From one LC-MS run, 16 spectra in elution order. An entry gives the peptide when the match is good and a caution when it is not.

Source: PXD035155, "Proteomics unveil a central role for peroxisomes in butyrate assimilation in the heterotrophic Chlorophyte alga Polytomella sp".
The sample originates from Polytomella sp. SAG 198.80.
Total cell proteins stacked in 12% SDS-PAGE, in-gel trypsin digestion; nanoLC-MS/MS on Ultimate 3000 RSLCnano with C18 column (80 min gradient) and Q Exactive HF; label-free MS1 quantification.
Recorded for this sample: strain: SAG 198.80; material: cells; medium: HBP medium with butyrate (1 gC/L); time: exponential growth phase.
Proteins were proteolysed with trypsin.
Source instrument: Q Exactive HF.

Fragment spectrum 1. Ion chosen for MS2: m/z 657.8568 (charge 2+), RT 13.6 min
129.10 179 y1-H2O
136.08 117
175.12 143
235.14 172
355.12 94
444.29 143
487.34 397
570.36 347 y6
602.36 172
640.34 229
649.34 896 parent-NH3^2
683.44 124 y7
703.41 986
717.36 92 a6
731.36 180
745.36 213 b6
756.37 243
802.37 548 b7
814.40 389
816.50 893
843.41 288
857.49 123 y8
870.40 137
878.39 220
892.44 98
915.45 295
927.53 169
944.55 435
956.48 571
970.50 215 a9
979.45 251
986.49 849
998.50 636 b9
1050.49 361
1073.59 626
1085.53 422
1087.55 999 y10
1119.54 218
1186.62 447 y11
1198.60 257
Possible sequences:
#1 KVDDC[+71.0371]IGPVVAK	fairly high, 90%
Chemical formula: C57H99N15O18S | Calculated monoisotopic mass: 1313.7013 Da | Residues whose order the peaks leave open: P8-V9, V10-K12

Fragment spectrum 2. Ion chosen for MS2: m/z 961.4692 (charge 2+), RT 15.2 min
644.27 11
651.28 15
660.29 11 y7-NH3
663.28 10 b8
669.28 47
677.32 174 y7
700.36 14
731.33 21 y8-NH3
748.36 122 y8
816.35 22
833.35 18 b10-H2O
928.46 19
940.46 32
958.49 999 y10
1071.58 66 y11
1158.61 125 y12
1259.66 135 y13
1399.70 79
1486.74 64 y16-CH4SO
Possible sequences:
#1 AAAASSGM[+15.9949]TSIPIAPSSGSSR	fairly high, 90%
Chemical formula: C77H132N24O31S | Calculated monoisotopic mass: 1920.9211 Da | Residues whose order the peaks leave open: A1-M8, P12-I13, P15-R21

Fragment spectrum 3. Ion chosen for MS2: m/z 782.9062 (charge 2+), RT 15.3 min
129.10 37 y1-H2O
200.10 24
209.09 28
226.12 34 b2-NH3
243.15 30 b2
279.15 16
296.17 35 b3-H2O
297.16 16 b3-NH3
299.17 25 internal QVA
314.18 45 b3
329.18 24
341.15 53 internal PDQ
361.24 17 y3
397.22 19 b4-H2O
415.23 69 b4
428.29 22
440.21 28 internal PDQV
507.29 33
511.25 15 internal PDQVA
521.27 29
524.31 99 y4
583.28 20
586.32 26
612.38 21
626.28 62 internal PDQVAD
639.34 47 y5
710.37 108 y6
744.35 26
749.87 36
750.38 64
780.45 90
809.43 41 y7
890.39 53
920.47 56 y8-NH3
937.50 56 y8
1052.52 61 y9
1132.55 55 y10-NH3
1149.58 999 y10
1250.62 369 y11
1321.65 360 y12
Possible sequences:
#1 NKATPDQVADYTLK at M+1	high, 99%
Chemical formula: C68H110N18O24 | Calculated monoisotopic mass: 1562.7940 Da | Residues whose order the peaks leave open: N1-K2, T12-K14

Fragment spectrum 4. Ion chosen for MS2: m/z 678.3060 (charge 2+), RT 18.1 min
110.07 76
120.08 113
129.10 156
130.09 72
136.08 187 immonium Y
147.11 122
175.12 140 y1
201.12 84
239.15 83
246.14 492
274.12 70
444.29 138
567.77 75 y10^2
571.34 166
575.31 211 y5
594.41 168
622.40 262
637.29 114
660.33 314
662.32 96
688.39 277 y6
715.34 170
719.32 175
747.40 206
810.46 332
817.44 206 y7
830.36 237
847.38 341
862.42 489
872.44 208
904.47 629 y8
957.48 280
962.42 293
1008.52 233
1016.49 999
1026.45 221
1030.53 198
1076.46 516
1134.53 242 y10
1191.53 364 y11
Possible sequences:
#1 YGDDSEITIDAR at M+1	high, 99%
Chemical formula: C56H87N15O24 | Calculated monoisotopic mass: 1353.6048 Da | Residues whose order the peaks leave open: T8-A11

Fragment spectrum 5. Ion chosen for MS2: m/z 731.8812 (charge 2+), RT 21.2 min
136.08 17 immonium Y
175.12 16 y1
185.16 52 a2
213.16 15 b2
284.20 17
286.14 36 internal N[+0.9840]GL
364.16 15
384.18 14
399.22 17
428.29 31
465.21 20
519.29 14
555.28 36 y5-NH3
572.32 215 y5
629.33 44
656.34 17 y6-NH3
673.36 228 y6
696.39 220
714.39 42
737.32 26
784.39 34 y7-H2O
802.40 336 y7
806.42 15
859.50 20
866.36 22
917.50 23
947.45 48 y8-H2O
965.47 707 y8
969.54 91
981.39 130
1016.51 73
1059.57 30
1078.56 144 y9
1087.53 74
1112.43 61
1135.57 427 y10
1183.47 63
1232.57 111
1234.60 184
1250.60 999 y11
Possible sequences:
#1 LVN[+0.9840]GLYETPSNVR	fairly high, 90%
Chemical formula: C64H103N17O22 | Calculated monoisotopic mass: 1461.7464 Da | Residues whose order the peaks leave open: L1-V2, P9-V12

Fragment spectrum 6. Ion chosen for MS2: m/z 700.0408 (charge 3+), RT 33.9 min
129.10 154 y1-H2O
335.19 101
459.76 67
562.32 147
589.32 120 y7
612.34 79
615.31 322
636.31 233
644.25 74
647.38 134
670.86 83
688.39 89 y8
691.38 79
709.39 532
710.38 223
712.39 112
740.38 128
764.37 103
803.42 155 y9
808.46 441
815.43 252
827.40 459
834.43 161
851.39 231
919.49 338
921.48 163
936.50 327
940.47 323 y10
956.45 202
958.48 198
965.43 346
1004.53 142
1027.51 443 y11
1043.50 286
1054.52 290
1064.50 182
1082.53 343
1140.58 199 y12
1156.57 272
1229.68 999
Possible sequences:
#1 DLKLENIMLSHDVGGGTVAK at M+1	medium, 65%
#2 DLKLEN[+0.9840]IMLSHDVGGGTVAK	very low, 25%

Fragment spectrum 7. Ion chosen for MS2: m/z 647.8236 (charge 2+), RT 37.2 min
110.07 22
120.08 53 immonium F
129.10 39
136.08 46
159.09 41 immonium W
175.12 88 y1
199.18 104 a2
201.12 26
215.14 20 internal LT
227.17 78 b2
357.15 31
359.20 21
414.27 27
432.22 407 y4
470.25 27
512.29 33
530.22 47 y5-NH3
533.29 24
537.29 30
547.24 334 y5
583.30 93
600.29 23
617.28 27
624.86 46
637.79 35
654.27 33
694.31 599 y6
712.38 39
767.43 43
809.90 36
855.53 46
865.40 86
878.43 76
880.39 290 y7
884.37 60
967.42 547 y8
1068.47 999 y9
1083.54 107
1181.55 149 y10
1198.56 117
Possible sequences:
#1 ILTSWFN[+0.9840]GAER	high, 99%
Chemical formula: C59H87N15O18 | Calculated monoisotopic mass: 1293.6354 Da | Residues whose order the peaks leave open: G8-E10

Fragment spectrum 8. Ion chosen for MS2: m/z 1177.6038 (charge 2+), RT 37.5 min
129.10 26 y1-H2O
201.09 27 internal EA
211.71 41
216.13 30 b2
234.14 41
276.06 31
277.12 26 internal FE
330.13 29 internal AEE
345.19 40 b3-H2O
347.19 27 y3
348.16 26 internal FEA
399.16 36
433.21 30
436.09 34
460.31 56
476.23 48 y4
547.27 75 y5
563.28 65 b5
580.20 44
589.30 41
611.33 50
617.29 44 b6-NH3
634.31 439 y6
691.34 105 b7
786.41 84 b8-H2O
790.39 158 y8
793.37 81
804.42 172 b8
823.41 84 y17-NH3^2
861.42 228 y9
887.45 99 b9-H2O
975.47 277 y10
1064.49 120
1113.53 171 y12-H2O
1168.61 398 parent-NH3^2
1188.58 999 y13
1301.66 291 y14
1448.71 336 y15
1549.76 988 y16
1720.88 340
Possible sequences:
#1 SKFEAAGITFIGGVNAGVSAEEAK at M+1	high, 99%
Chemical formula: C104H165N27O35 | Calculated monoisotopic mass: 2352.1961 Da | Residues whose order the peaks leave open: S1-K2, F3-A5, A6-G7, G12-V14, G17-V18, E22-K24

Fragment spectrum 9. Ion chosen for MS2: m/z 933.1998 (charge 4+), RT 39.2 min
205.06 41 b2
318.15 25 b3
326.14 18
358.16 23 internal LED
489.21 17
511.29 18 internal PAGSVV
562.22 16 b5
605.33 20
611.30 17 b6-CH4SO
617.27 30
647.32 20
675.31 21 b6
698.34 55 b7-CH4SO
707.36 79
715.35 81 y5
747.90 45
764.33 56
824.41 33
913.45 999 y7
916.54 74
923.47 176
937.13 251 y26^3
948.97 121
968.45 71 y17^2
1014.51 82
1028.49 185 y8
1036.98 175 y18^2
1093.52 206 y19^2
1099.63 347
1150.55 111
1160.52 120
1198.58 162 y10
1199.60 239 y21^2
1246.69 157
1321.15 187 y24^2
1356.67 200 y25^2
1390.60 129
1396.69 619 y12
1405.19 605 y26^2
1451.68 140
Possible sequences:
#1 GM[+15.9949]LEDLSSAPAGSVVLLHGC[+57.0215]AHNPTGIDPTPEQWR at M+1	fairly high, 90%
Chemical formula: C160H250N46O53S2 | Calculated monoisotopic mass: 3727.7723 Da | Residues whose order the peaks leave open: G1-M2, E4-D5, S7-A9, G12-V14, V15-L16, G19-N23, P24-T25, G26-I27, P29-T30, P31-R35

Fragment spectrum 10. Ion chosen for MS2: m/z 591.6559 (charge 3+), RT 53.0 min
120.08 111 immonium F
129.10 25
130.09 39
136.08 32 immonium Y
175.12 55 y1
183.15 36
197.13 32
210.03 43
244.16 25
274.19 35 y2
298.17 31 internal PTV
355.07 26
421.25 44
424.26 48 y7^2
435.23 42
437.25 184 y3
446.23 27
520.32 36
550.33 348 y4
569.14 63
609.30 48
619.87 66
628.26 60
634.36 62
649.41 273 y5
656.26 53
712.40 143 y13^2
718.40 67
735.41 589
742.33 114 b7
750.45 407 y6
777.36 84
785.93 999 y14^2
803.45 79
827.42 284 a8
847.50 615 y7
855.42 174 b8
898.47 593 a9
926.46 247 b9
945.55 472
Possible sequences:
#1 TTFGEALLAPTVIYVR with a sodium ion in place of a proton (+21.982 Da); the site is not settled	fairly high, 90%

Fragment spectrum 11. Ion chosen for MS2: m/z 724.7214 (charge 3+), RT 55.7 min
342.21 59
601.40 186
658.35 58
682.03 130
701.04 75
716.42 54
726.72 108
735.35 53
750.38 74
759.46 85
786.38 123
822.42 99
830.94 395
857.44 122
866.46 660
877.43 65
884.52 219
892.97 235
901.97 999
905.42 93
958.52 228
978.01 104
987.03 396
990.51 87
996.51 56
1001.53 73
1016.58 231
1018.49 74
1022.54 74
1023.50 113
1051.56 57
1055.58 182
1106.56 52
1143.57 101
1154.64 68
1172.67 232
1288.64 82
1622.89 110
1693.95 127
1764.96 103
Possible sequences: no peptide assigned

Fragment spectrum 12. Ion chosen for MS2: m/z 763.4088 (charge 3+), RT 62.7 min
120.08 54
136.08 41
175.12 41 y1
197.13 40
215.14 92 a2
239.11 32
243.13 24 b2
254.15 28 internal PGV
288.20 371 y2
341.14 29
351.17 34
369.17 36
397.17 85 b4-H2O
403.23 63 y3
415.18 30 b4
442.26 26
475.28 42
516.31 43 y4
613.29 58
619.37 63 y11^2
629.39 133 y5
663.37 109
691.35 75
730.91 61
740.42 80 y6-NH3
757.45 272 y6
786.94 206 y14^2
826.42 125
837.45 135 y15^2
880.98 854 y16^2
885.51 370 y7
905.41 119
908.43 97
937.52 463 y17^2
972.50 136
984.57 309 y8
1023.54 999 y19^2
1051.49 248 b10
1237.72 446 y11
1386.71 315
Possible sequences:
#1 ELGDISTLAEPGVVQQLIDLR with a sodium ion in place of a proton (+21.982 Da) (unlocalised)	fairly high, 90%

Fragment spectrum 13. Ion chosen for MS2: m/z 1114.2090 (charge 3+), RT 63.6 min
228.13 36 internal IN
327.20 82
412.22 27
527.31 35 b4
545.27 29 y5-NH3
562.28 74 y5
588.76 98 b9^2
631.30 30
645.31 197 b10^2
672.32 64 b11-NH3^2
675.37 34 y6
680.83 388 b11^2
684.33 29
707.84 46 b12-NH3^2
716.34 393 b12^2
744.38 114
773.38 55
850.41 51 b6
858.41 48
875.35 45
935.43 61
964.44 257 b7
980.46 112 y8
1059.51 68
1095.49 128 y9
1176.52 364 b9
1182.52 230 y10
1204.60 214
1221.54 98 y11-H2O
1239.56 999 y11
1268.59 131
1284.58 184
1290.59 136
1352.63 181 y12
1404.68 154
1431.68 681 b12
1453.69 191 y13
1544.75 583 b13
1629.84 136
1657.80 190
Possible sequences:
#1 RWLAYC[+57.0215]NPDLAALITETLGSDSW[+31.9898]INETAK	fairly high, 85%
Chemical formula: C147H226N38O49S | Calculated monoisotopic mass: 3339.6082 Da | Residues whose order the peaks leave open: R1-A4, Y5-C6, P8-D9, I14-E16, S22-W23, N25-K29

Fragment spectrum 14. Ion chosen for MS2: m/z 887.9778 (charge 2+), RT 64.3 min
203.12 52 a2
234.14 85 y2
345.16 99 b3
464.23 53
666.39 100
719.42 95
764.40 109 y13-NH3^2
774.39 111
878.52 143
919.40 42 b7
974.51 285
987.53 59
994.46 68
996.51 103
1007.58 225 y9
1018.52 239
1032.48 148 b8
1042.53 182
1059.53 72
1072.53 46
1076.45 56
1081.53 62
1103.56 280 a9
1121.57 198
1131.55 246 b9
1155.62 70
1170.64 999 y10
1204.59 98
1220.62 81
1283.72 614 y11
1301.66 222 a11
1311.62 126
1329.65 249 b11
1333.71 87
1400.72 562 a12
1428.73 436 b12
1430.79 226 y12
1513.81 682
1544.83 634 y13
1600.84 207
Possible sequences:
#1 MVNFLYEIVPTVLSK with a sodium ion in place of a proton (+21.982 Da); the site is not settled	fairly high, 90%

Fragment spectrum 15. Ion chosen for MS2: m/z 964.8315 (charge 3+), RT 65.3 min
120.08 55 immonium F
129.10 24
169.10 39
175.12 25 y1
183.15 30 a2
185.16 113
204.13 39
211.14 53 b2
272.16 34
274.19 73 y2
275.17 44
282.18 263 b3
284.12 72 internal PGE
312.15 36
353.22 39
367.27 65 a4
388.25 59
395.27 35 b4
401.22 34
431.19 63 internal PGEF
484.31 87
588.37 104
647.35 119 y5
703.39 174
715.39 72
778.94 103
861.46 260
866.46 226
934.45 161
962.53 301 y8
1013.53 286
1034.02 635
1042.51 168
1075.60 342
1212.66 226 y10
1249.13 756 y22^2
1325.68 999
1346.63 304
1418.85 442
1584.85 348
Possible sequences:
#1 LPALPGEFPSIADWANHLTTIFPEVR at M+1	fairly high, 90%
Chemical formula: C136H203N33O37 | Calculated monoisotopic mass: 2890.5018 Da | Residues whose order the peaks leave open: L1-P2, P5-N16, H17-L18, T19-I21, F22-E24

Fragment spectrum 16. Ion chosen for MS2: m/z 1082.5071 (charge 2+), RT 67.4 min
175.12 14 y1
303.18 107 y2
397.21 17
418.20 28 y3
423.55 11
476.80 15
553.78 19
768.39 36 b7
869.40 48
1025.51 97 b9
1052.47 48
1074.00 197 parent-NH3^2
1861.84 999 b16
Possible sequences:
#1 DVVTFLAWAFAPYQDDQR plus a sodium ion in place of a proton (+21.982 Da), site not determined	low, 40%